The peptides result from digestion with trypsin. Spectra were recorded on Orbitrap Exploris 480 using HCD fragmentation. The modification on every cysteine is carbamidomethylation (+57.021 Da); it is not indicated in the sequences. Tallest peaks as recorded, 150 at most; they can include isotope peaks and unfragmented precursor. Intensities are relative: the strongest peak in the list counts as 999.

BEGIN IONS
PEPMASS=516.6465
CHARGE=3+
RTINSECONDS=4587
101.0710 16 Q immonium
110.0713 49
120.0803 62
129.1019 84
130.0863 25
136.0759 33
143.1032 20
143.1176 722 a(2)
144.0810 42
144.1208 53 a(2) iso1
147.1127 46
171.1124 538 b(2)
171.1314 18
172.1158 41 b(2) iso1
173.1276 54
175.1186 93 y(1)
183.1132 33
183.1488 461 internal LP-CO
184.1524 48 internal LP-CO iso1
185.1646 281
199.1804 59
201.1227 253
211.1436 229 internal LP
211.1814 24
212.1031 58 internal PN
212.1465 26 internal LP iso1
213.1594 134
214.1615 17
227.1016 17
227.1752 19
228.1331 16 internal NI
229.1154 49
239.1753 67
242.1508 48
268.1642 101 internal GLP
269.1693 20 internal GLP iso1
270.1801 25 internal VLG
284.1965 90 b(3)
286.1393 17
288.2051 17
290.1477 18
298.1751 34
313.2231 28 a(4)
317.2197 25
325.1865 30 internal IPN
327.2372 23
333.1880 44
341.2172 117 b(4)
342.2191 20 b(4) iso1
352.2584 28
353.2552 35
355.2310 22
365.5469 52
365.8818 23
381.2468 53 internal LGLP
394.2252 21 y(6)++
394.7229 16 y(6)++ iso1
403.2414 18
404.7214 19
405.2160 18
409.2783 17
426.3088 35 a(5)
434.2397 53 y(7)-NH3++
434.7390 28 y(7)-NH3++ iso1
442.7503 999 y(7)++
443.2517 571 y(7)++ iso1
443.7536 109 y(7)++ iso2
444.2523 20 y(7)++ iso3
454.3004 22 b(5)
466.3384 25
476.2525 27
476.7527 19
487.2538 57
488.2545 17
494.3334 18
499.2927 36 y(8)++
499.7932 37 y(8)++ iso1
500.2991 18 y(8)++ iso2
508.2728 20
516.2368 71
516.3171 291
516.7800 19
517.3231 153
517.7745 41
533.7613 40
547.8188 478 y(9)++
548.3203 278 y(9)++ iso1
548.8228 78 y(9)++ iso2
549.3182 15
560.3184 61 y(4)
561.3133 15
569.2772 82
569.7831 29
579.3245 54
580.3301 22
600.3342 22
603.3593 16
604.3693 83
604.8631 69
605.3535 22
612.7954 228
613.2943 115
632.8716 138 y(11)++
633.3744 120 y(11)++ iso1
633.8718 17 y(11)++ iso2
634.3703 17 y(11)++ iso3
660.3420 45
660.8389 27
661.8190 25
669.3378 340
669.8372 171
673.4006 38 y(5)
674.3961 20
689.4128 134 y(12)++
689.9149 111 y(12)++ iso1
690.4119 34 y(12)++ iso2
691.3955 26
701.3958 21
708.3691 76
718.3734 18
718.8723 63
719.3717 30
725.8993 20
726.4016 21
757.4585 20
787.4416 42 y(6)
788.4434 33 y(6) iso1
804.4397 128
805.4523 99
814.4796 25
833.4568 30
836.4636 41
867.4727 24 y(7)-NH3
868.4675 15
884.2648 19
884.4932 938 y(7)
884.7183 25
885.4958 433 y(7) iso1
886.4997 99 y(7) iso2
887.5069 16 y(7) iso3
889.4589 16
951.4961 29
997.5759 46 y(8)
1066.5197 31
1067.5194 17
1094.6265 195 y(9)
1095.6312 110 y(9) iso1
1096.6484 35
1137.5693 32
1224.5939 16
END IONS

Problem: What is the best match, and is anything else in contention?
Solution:
  AVLGLPIPNIKQER (high, 99%)
Probably mixed in: LVLSADDKEFVGTR (3+), giving b(2) 213.1594, y(3) 333.1880, y(5) 579.3245, y(6) 708.3691, y(7) 836.4636, y(9) 1066.5197